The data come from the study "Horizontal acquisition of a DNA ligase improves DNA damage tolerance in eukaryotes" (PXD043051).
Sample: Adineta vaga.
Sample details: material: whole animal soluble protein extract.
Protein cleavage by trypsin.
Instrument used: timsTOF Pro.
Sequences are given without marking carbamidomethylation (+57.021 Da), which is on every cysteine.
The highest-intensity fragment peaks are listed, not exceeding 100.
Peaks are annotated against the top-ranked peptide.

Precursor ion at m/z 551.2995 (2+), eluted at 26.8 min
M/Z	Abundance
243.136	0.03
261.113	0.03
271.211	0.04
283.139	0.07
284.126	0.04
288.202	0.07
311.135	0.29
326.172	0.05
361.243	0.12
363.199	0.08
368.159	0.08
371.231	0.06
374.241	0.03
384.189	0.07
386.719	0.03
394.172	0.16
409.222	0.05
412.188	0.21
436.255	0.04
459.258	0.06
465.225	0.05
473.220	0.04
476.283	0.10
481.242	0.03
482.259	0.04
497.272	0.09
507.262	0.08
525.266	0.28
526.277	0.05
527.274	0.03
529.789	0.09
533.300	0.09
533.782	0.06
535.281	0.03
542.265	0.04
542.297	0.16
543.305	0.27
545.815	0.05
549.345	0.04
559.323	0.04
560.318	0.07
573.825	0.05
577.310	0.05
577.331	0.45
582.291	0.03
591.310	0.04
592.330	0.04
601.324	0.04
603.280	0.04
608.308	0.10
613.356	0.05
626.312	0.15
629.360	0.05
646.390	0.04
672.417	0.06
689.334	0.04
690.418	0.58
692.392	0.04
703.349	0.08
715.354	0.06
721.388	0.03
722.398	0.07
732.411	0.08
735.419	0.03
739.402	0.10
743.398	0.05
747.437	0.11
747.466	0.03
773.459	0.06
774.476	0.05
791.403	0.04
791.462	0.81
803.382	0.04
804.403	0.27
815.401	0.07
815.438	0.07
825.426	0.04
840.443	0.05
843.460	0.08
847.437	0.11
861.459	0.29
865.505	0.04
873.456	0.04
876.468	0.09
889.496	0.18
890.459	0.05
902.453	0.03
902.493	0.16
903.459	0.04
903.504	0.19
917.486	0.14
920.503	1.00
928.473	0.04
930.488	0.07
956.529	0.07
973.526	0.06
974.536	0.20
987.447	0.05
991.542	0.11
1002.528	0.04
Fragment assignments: 288.202 (y2+ +LR); 476.283 (y4+ +ST); 577.331 (y5+ +T); 690.418 (y6+ +I); 791.462 (y7+ +T); 311.135 (b2+ +FY); 412.188 (b3+ +T); 525.266 (b4+ +I); 626.312 (b5+ +T); 459.258 (y4-NH3+); 559.323 (y5-H2O+); 672.417 (y6-H2O+); 773.459 (y7-H2O+); 394.172 (b3-H2O+); 507.262 (b4-H2O+); 608.308 (b5-H2O+); 283.139 (a2+); 384.189 (a3+); 497.272 (a4+); 542.297 (prec-H2O++)
Potential peptides: {"FYTITSTLR": "99%"}
Modified residues: none; Formula: C51H80N12O15; Mass error: -2.0 ppm; Intensity explained: 37%; Bond coverage: 5 of 8; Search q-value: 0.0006; Residues the ladder does not order: F1-Y2, S6-T7, L8-R9